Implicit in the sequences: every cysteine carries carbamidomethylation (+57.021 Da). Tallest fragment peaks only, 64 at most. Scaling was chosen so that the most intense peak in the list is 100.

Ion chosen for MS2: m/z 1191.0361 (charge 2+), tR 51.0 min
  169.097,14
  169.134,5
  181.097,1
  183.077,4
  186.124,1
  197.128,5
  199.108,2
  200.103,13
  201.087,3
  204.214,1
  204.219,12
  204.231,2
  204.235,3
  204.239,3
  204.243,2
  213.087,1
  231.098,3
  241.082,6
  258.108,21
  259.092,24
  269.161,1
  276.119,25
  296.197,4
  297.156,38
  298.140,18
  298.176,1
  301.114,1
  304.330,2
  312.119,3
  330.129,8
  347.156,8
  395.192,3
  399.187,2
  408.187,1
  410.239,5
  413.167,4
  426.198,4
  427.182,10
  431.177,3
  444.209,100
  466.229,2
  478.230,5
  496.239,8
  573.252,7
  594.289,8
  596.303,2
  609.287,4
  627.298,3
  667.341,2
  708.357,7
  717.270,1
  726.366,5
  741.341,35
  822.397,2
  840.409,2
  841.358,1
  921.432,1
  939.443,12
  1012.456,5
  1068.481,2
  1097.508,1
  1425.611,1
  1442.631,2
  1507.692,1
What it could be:
  EAETPVVNGEASEEPTPAEPAQE: near certain, 99%
Modified residues: none; Precursor error: +0.9 ppm; Cleavages seen: 14 of 22; Order not shown by the fragments: E1-A2, P5-V6, G9-A11, S12-E13, P15-T16, P17-A18, Q22-E23
Annotated peaks:
* 444.209 = y4
* 297.156 = int. PAQ
* 741.341 = y7
* 276.119 = y2
* 259.092 = y2-NH3
* 258.108 = y2-H2O
* 298.140 = int. PAE
* 169.097 = int. PA
* 200.103 = int. AQ
* 939.443 = y9
* 427.182 = y4-NH3
* 347.156 = y3
* 594.289 = int. PAEPAQ
* 496.239 = int. PTPAE
* 330.129 = b3
* 573.252 = y5
* 708.357 = b7-H2O
* 169.134 = int. PV-CO
* 726.366 = b7
* 410.239 = int. PVVN
* 197.128 = int. PV
* 296.197 = int. PVV
* 183.077 = b2-H2O
* 426.198 = y4-H2O
* 609.287 = b6-H2O
* 413.167 = b4-H2O
* 431.177 = b4
* 231.098 = int. ET
* 201.087 = b2
* 395.192 = int. PAEP
* 627.298 = b6
* 312.119 = b3-H2O
* 596.303 = int. PVVNGE
* 840.409 = b8
* 199.108 = int. TP
* 1442.631 = b14
* 466.229 = int. PAEPA
* 1068.481 = y10
* 399.187 = int. AETP
* 822.397 = b8-H2O
* 298.176 = int. TPV
* 1097.508 = b11
* 921.432 = y9-H2O
* 181.097 = int. TP-H2O
* 213.087 = int. ET-H2O
* 301.114 = int. NGE
* 1425.611 = b14-NH3

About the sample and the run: The protein sample was treated with trypsin for digestion. The instrument in this experiment was Q Exactive.